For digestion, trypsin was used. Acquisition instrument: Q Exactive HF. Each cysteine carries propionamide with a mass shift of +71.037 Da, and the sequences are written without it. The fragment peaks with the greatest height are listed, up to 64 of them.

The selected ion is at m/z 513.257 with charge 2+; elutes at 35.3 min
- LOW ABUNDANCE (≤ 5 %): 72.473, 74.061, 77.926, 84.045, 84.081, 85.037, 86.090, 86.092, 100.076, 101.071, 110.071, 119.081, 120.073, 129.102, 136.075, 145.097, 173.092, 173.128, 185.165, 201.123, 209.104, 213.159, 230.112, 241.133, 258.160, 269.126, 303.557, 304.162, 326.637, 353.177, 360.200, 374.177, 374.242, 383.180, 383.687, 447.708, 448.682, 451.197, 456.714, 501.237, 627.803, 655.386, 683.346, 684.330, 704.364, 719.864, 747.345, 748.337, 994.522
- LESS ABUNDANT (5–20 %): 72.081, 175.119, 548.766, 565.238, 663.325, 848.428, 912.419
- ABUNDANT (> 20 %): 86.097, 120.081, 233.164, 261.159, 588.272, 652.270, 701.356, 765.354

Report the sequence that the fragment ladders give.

Neutral mass 1024.499 Da (precursor m/z 513.257, 2+).

Stepping through the y ions from the C-terminus, beginning from water plus a proton (19.018):
y1 175.119: +156.101 = R
y2 304.162: +129.043 = E
y3 451.197: +147.035 = M(+15.99)
y4 565.238: +114.041 = N
y5 652.270: +87.032 = S
y6 765.354: +113.084 = L/I
y7 912.419: +147.065 = F
Spacing between the final y ion and MH+: 113.09 = L/I

b series, N-terminal residue first, counted from a proton (1.007):
b2 261.159: +260.152 = perhaps F + L/I (order unknown)
b3 374.242: +113.083 = L/I

LFLSNM(ox)ER, calculated mass 1024.501 Da, is the peptide that was matched. These steps cannot tell L from I.

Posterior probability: 0.99
Annotated peaks: immonium E-H2O = 84.045, immonium L/I = 86.097, immonium F = 120.081, LS-CO internal = 173.128, y1 = 175.119, LS internal = 201.123, a2 = 233.164, b2 = 261.159, y2 = 304.162, y5 2+ = 326.637, y6-H2O 2+ = 374.177, b3 = 374.242, y6 2+ = 383.180, y7-H2O 2+ = 447.708, y3 = 451.197, y7 2+ = 456.714, y4-CH4SO = 501.237, y4 = 565.238, y5-CH4SO = 588.272, y5 = 652.270, y6-CH4SO = 701.356, y6-H2O = 747.345, y6 = 765.354, y7-CH4SO = 848.428, y7 = 912.419